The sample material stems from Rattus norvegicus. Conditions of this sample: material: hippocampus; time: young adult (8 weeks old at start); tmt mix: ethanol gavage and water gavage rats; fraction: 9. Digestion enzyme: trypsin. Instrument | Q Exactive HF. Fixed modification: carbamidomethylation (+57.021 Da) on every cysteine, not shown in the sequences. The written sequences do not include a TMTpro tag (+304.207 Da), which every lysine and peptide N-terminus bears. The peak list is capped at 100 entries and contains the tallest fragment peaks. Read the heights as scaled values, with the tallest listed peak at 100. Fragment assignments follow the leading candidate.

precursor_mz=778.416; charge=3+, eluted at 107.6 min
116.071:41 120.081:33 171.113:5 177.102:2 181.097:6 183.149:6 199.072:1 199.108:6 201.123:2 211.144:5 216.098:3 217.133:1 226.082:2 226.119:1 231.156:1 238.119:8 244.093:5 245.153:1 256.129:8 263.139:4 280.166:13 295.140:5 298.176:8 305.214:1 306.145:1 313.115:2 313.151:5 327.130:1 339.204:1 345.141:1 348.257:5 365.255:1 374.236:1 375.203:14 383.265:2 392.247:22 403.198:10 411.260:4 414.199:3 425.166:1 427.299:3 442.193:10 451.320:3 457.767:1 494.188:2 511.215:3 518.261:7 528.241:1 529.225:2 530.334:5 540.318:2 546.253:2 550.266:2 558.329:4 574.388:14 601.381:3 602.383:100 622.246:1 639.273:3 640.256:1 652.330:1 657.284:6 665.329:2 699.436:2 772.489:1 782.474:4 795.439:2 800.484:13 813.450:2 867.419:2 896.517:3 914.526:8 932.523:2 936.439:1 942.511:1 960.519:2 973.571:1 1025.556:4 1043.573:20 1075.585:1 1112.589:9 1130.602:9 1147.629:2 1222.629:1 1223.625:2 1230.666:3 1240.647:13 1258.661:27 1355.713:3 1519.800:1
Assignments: 116.07 y1+, 120.08 immonium F, 171.11 int PT-CO, 181.10 int PT-H2O, 183.15 int PL-CO, 199.11 int PT, 201.12 int LS, 211.14 int PL, 216.10 int TN, 226.08 int NE-H2O, 226.12 int QP, 238.12 int PTG-H2O, 244.09 int NE, 256.13 int PTG, 263.14 y2+, 280.17 int PLS-H2O, 295.14 int PTN-H2O, 298.18 int PLS, 305.21 intact tag, 306.15 int TGF, 313.15 int PTN, 327.13 int TNE-H2O, 339.20 int QPL, 345.14 int TNE, 392.25 b1+, 403.20 y4-H2O+, 411.26 int PLSL, 442.19 int PTNE, 518.26 y5+, 529.23 int PTNES, 558.33 int PLSLF, 574.39 a3+, 602.38 b3+, 652.33 int PLPTNE, 657.28 int PTNESQ, 665.33 y6+, 699.44 b4+, 772.49 a5+, 782.47 b5-H2O+, 800.48 b5+, 896.52 b6-H2O+, 914.53 b6+, 960.52 y9-H2O+, 1025.56 b7-H2O+, 1043.57 b7+, 1075.59 y10+, 1112.59 b8-H2O+, 1130.60 b8+, 1230.67 a9+, 1240.65 b9-H2O+, 1258.66 b9+, 1355.71 b10+
Proposed sequence: SPLPTNESQPLSLFPTGFP [very high, 99%]
Mods: only the fixed ones
Elemental formula: C102[13C]7H166N22[15N]2O32
Calculated monoisotopic mass: 2332.2276 Da
Intensity explained: 85%
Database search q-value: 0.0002
Species: Rattus norvegicus
Observed mass: 2332.226 Da